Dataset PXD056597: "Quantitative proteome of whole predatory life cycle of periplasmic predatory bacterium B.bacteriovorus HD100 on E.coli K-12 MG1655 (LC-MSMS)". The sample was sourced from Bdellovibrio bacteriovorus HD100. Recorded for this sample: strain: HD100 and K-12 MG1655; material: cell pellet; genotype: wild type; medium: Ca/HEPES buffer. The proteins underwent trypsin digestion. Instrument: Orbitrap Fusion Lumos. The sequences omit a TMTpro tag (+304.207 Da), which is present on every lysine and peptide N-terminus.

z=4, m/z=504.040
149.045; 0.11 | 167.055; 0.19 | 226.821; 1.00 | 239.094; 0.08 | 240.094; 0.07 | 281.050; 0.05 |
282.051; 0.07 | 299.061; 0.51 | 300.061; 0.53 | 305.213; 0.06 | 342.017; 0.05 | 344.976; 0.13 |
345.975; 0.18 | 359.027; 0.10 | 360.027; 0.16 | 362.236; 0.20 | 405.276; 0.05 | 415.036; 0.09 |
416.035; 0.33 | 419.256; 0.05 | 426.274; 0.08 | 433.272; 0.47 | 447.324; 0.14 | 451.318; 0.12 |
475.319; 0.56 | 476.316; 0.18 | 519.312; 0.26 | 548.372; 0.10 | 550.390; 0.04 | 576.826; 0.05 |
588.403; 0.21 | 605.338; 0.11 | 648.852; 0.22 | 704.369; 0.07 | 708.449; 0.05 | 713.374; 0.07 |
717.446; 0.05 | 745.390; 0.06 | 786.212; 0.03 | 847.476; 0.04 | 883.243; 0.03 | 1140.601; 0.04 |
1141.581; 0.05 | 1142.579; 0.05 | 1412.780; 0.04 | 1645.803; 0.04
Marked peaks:
y1 +K 451.32
y2 +P 548.37
y4++ +FR 426.27
y5++ +W 519.31
y6++ +D 576.83
y7++ +G 605.34
y8++ +S 648.85
y9++ +E 713.37
b1 +G 362.24
b2 +L 475.32
b3 +L 588.40
b4 +E 717.45
y9-H2O++ 704.37
a2 447.32
whole tag 305.21
Possible identities:
- GLLESGDWFRPK (0.99)
Theoretical neutral mass: 2012.1340 Da; Explained intensity: 32%; Organism: Bdellovibrio bacteriovorus; Order taken from the database: F9-R10